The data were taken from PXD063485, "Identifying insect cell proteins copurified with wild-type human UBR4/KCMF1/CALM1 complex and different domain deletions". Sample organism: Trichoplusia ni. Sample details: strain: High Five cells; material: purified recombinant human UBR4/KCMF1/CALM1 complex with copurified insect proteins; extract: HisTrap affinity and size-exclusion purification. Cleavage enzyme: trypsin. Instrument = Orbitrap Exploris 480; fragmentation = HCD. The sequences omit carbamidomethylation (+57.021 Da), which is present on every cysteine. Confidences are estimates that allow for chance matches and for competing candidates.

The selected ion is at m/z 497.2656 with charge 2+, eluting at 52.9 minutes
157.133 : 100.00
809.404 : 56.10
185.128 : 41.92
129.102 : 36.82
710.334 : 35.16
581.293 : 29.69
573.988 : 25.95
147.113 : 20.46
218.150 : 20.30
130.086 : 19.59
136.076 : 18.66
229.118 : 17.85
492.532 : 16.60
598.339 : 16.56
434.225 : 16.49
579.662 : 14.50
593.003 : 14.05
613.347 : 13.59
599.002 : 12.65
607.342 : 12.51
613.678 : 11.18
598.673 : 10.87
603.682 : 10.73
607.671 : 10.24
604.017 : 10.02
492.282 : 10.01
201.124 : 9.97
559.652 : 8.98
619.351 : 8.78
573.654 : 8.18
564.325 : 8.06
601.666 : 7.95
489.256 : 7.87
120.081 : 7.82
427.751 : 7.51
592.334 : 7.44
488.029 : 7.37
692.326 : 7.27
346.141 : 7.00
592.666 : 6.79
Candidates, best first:
* AIVEFSEAK (99%)
PTMs: none; Monoisotopic mass: 992.5179 Da; Matched intensity: 59%; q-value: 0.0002; Precursor neutral mass: 992.517 Da; Residues whose order the peaks leave open: A1-I2, S6-E7
Annotation:
  157.133 a2
  809.404 y7
  185.128 b2
  129.102 y1-H2O
  710.334 y6
  581.293 y5
  147.113 y1
  218.150 y2
  130.086 y1-NH3
  229.118 VE internal
  434.225 y4
  201.124 y2-NH3
  120.081 immonium F
  692.326 y6-H2O